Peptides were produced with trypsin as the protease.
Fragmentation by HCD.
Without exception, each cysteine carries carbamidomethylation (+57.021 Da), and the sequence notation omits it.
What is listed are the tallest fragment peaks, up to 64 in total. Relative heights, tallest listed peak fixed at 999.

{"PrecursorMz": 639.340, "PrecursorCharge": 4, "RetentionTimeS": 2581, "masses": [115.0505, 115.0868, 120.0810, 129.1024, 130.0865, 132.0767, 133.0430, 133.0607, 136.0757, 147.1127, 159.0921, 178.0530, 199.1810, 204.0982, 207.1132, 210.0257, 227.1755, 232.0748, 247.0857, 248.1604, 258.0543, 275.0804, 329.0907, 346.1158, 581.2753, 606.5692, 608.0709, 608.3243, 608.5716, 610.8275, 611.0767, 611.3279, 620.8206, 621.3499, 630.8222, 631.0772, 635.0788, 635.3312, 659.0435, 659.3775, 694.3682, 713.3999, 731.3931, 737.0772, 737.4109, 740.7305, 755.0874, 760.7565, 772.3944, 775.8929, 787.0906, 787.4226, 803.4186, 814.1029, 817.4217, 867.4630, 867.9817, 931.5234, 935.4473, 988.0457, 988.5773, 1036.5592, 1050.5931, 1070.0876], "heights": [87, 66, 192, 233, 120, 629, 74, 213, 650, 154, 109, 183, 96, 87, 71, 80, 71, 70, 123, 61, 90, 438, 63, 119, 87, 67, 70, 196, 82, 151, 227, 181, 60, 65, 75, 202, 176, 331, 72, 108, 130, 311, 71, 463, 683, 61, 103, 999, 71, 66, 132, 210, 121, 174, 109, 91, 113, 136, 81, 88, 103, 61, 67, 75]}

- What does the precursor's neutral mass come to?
  2553.331 Da, calculated as (m/z − 1.00728) × 4.

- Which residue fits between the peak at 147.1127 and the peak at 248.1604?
  The peaks are 101.0477 apart, matching threonine (T) with residue mass 101.0477.

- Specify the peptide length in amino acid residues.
  Residues: 19.

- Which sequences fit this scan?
  NCAAYLKLRNWQWWRLFTK
Confidence: 99%

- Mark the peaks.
  y17 3+ (760.76), y16 3+ isotope (737.41), imm(Y) (136.08), y16 3+ (737.08), b2 (275.08), precursor-NH3 4+ isotope (635.33), y15 3+ (713.40), y1-H2O (129.10), y18 4+ isotope (611.08), imm(F) (120.08), y18 4+ 2nd isotope (611.33), precursor-NH3 4+ (635.08), y18 3+ (814.10), y1 (147.11), y18 4+ (610.83), y13 2+ (931.52), a2 (247.09), b18 3+ (803.42), y1-NH3 (130.09), b3 (346.12), imm(W) (159.09), y14 3+ isotope (659.38), y12 2+ (867.46), b2-NH3 (258.05), imm(C(cam)) (133.04), y14 3+ (659.04), internal-CA (232.07), y13 3+ (621.35), b3-NH3 (329.09), y2 (248.16), y7 (1036.56)